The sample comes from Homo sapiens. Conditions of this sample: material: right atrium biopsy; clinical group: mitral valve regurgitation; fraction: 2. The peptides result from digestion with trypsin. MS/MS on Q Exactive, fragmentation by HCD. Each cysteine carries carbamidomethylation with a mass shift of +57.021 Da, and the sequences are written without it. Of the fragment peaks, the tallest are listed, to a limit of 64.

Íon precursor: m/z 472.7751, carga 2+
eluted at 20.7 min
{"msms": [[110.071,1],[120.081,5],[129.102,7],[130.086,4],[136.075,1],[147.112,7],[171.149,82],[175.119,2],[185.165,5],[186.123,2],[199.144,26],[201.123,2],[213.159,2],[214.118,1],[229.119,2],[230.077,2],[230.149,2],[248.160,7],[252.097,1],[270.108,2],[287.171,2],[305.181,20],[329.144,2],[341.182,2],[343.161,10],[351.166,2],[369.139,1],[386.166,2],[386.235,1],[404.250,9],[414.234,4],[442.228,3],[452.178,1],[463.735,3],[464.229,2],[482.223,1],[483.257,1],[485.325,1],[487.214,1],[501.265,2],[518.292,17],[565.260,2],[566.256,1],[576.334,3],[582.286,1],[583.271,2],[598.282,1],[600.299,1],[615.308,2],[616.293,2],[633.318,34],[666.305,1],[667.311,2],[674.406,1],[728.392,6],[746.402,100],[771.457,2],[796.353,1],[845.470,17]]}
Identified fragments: 147.112 (y1 +K); 248.160 (y2 +T); 305.181 (y3 +G); 404.250 (y4 +V); 518.292 (y5 +N); 633.318 (y6 +D); 746.402 (y7 +I); 845.470 (y8 +V); 199.144 (b2 +VV); 129.102 (y1-H2O); 130.086 (y1-NH3); 230.149 (y2-H2O); 287.171 (y3-H2O); 386.235 (y4-H2O); 501.265 (y5-NH3); 615.308 (y6-H2O); 616.293 (y6-NH3); 728.392 (y7-H2O); 414.234 (y8-H2O++); 171.149 (a2); 185.165 (VI-CO internal); 186.123 (NV-CO internal); 201.123 (ID-CO internal); 213.159 (VI internal); 214.118 (NV internal); 229.119 (ID internal); 230.077 (DN internal); 329.144 (DNV internal); 343.161 (IDN internal); 386.166 (DNVG internal); 442.228 (VIDN internal)
Peptide: VVIDNVGTK [99%]
PTMs: none
Theoretical neutral mass: 943.5338 Da
Precursor error: +1.9 ppm
Share of listed intensity explained: 89%
Backbone bonds with an ion: 8 of 8
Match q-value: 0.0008
Protein: Titin (TTN, Q8WZ42)
Residues the ladder does not order: none